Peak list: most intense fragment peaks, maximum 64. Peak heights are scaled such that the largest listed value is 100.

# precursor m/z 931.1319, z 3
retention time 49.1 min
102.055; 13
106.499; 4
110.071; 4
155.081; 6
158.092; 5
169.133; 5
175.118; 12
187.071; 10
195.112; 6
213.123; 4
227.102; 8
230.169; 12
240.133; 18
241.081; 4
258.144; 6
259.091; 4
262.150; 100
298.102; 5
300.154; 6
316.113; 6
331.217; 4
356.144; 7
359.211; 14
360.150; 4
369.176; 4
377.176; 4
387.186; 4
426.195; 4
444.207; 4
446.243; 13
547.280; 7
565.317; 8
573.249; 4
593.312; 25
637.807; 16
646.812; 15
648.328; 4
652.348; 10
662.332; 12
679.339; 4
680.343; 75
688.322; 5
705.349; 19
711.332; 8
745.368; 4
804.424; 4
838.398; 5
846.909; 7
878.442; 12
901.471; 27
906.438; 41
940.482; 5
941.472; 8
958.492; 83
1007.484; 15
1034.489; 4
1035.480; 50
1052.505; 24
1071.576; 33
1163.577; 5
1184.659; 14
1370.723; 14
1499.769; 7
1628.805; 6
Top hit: ESFSPEEK[TMT6plex]EEGELIGPVGTGLDSR (secure)
Chemical formula: C117[13C]4H192N29[15N]O45 | Monoisotopic mass: 2790.3762 Da | Precursor error: -0.8 ppm | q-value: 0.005 | Protein: Protein AHNAK2 (AHNAK2, Q8IVF2) | Protein positions: 5738-5761 | Measured neutral mass: 2790.374 Da | Order taken from the database: E1-K8, G11-E12, G20-L21
Peak assignments:
102.055; 13 [a1]
106.499; 4 [?]
110.071; 4 [?]
155.081; 6 [GP internal]
158.092; 5 [y1-NH3]
169.133; 5 [?]
175.118; 12 [y1]
187.071; 10 [EG internal]
195.112; 6 [?]
213.123; 4 [?]
227.102; 8 [PE internal]
230.169; 12 [intact tag]
240.133; 18 [VGT-H2O internal]
241.081; 4 [EE-H2O internal]
258.144; 6 [VGT internal]
259.091; 4 [EE internal]
262.150; 100 [y2]
298.102; 5 [EEG-H2O internal]
300.154; 6 [GEL internal]
316.113; 6 [EEG internal]
331.217; 4 [?]
356.144; 7 [PEE internal]
359.211; 14 [?]
360.150; 4 [y3-NH3]
369.176; 4 [?]
377.176; 4 [y3]
387.186; 4 [TGLD internal]
426.195; 4 [?]
444.207; 4 [?]
446.243; 13 [?]
547.280; 7 [y5]
565.317; 8 [?]
573.249; 4 [?]
593.312; 25 [?]
637.807; 16 [b9-H2O^2+]
646.812; 15 [b9^2+]
648.328; 4 [y6]
652.348; 10 [?]
662.332; 12 [?]
679.339; 4 [?]
680.343; 75 [?]
688.322; 5 [y7-NH3]
705.349; 19 [y7]
711.332; 8 [b10^2+]
745.368; 4 [?]
804.424; 4 [y8]
838.398; 5 [?]
846.909; 7 [?]
878.442; 12 [?]
901.471; 27 [y9]
906.438; 41 [?]
940.482; 5 [y10-H2O]
941.472; 8 [y10-NH3]
958.492; 83 [y10]
1007.484; 15 [?]
1034.489; 4 [?]
1035.480; 50 [?]
1052.505; 24 [?]
1071.576; 33 [y11]
1163.577; 5 [b8]
1184.659; 14 [y12]
1370.723; 14 [y14]
1499.769; 7 [y15]
1628.805; 6 [y16]

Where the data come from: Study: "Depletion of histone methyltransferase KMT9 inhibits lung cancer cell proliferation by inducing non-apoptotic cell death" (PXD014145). Species: Homo sapiens. Sample conditions: strain: A549; material: cells; time: 3 days after transfection; medium: DMEM with 10% fetal calf serum; mixed conditions: siControl and siKMT9alpha knock-down, 4 replicates each. Protease: trypsin. Mass spectrometer Q Exactive, fragmentation HCD.